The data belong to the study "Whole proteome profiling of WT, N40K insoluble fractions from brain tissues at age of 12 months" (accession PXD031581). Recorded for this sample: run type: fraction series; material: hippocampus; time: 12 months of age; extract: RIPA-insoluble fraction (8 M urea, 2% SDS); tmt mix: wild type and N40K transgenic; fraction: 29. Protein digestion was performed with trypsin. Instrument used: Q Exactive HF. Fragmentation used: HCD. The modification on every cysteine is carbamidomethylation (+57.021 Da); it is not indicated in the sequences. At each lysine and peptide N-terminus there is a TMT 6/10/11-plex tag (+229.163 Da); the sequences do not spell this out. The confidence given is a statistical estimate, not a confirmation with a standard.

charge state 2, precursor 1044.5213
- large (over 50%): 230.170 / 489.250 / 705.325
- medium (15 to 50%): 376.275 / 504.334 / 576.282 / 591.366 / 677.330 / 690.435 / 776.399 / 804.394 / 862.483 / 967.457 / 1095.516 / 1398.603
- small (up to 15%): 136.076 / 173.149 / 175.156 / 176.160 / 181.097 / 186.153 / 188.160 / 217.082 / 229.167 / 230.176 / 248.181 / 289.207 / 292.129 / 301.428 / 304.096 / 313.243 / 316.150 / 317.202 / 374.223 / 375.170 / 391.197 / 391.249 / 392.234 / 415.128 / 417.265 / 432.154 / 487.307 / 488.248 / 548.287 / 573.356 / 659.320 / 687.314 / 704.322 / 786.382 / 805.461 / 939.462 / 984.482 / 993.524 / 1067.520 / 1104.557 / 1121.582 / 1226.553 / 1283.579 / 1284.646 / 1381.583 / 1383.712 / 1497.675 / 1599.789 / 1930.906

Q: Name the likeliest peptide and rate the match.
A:
1) SGDSEVYQMGDVSQK: very high, 99%

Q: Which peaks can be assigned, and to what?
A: Y immonium = 136.076, int. SE = 217.082, whole tag = 230.170, a1+ = 289.207, int. YQ = 292.129, int. MGD = 304.096, int. SEV = 316.150, b1+ = 317.202, b2+ = 374.223, y1+ = 376.275, int. VYQ = 391.197, int. QMGD = 432.154, y2-NH3+ = 487.307, b3+ = 489.250, y2+ = 504.334, a4+ = 548.287, y3-H2O+ = 573.356, b4+ = 576.282, y3+ = 591.366, a5+ = 677.330, b5-H2O+ = 687.314, y4+ = 690.435, b5+ = 705.325, a6+ = 776.399, b6-H2O+ = 786.382, b6+ = 804.394, y5+ = 805.461, y6+ = 862.483, a7+ = 939.462, b7+ = 967.457, y7+ = 993.524, a8+ = 1067.520, b8+ = 1095.516, y8-NH3+ = 1104.557, y8+ = 1121.582, b9+ = 1226.553, b10+ = 1283.579, y9+ = 1284.646, b11-NH3+ = 1381.583, y10+ = 1383.712, b11+ = 1398.603, b12+ = 1497.675, y12+ = 1599.789

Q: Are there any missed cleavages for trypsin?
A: No.

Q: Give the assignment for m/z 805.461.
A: The m/z 805.461 peak is y5+, meaning the last 5 residues (DVSQK), charge 1+.